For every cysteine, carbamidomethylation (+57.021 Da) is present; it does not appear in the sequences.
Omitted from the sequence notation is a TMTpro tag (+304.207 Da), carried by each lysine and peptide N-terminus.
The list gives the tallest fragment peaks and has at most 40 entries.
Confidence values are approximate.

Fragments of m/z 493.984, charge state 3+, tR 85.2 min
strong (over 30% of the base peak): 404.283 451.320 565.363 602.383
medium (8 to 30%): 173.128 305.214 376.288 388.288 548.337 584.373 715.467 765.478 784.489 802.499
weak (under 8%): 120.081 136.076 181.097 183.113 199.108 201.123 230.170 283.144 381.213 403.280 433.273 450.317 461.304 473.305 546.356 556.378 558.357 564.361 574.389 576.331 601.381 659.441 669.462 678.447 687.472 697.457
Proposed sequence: VPTISINK
Confidence in the match: 99%
Not ruled out: nothing close
Monoisotopic mass: 1478.9318 Da
Matched intensity: 83%
Cleavages seen: 6 of 7
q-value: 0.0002
Observed mass: 1478.930 Da
Residues whose order the peaks leave open: P2-T3
Peak assignments:
m/z 404.283: b1
m/z 565.363: y2
m/z 602.383: b3
m/z 451.320: y1
m/z 584.373: b3-H2O
m/z 784.489: b5-H2O
m/z 305.214: tag ion
m/z 376.288: a1
m/z 173.128: int. IS-CO
m/z 802.499: b5
m/z 548.337: y2-NH3
m/z 765.478: y4
m/z 715.467: b4
m/z 678.447: y3
m/z 574.389: a3
m/z 201.123: int. IS
m/z 183.113: int. IS-H2O
m/z 687.472: a4
m/z 181.097: int. PT-H2O
m/z 697.457: b4-H2O
m/z 199.108: int. PT

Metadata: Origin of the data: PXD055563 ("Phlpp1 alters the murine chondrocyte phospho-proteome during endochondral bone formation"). Species: Mus musculus. Digestion was done with trypsin. Which instrument? Orbitrap Fusion Lumos.